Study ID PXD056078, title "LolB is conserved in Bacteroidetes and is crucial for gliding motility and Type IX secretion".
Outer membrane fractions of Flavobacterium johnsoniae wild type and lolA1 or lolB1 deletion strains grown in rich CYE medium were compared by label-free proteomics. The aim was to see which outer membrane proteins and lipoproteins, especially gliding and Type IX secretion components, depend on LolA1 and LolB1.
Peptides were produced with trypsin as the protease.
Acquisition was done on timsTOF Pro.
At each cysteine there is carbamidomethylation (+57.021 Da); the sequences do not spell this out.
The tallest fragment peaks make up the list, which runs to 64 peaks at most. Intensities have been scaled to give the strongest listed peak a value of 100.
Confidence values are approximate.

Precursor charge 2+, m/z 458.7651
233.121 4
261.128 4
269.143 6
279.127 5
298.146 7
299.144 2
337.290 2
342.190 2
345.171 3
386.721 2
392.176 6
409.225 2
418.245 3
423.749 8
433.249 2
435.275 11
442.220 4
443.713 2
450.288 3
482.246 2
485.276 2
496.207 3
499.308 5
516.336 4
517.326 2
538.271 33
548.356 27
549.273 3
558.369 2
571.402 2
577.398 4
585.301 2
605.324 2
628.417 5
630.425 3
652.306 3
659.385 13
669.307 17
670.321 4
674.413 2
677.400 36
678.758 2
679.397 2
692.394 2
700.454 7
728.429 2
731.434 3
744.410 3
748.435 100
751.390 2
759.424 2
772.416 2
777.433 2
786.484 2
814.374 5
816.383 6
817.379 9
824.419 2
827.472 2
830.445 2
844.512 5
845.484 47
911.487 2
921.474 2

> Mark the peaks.
mz,ion
435.275,y3 +FIR
548.356,y4 +L
677.400,y5 +E
748.435,y6 +A
845.484,y7 +P
418.245,y3-NH3
659.385,y5-H2O
827.472,y7-H2O

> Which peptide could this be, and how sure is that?
APAELFIR
Probability: 99%

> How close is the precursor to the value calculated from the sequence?
We calculate m/z 458.7662, so the error is -2.3 ppm.